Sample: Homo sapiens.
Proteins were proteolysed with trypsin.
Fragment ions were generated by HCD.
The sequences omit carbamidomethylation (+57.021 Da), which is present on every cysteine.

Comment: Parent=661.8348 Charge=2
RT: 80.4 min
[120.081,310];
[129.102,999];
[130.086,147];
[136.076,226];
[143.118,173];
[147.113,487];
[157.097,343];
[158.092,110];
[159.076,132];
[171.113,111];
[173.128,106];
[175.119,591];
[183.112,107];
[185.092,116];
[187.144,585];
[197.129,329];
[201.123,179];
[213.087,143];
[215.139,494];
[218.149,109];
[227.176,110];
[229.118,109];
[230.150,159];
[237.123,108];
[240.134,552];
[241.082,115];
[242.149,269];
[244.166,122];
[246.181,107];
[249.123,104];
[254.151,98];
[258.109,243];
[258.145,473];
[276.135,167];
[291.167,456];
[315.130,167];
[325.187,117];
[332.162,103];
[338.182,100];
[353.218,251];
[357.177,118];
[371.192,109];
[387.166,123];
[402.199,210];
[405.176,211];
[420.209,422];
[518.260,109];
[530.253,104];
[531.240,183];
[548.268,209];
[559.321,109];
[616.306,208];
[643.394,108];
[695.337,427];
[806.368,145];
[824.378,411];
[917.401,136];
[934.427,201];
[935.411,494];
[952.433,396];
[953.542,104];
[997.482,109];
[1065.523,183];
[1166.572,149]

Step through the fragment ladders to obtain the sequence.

The precursor, m/z 661.8348 with charge state 2+, has neutral mass 1321.655 Da.

With water plus a proton (19.018) as the starting point, the y ladder from the C-terminus reads:
y1 147.113: +128.095 = K
y3 291.167: +144.054 = a mass that would fit G + S
y4 420.209: +129.042 = E
y5 548.268: +128.059 = Q
y6 695.337: +147.069 = F
y7 824.378: +129.041 = E
y8 952.433: +128.055 = Q
y9 1065.523: +113.090 = L/I
y10 1166.572: +101.049 = T
Intact peptide (MH+) less the final y ion: 156.09 = a mass that would fit R, or G + V

b series, reading in from the N-terminus, initial value a proton (1.007):
b? 157.097: +156.090 = a mass that would fit R, or G + V
b? 258.145: +101.048 = T

These steps get as far as {156.090}TLQEFQE{144.054}K, leaving the gaps open. I and L are not distinguished.

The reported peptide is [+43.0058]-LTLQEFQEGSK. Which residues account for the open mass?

The gap of 156.090 is [+43.0058]-L, calculated 156.090.
The gap of 144.054 is GS, calculated 144.053.
Its calculated mass is 1321.651 Da, and the precursor gives 1321.655.

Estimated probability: 99%
Peak labels:
m/z 120.081: F immonium
m/z 129.102: a1+
m/z 130.086: y1-NH3+
m/z 147.113: y1+
m/z 157.097: b1+
m/z 187.144: internal TL-CO
m/z 197.129: internal TL-H2O
m/z 215.139: internal TL
m/z 230.150: a2+
m/z 240.134: b2-H2O+
m/z 242.149: internal LQ
m/z 258.109: internal QE
m/z 258.145: b2+
m/z 276.135: internal FQ
m/z 291.167: y3+
m/z 315.130: internal QEG
m/z 353.218: b3-H2O+
m/z 371.192: internal LQE
m/z 387.166: internal QEF-H2O
m/z 402.199: y4-H2O+
m/z 405.176: internal QEF
m/z 420.209: y4+
m/z 518.260: internal LQEF
m/z 530.253: y5-H2O+
m/z 531.240: y5-NH3+
m/z 548.268: y5+
m/z 695.337: y6+
m/z 806.368: y7-H2O+
m/z 824.378: y7+
m/z 934.427: y8-H2O+
m/z 935.411: y8-NH3+
m/z 952.433: y8+
m/z 1065.523: y9+
m/z 1166.572: y10+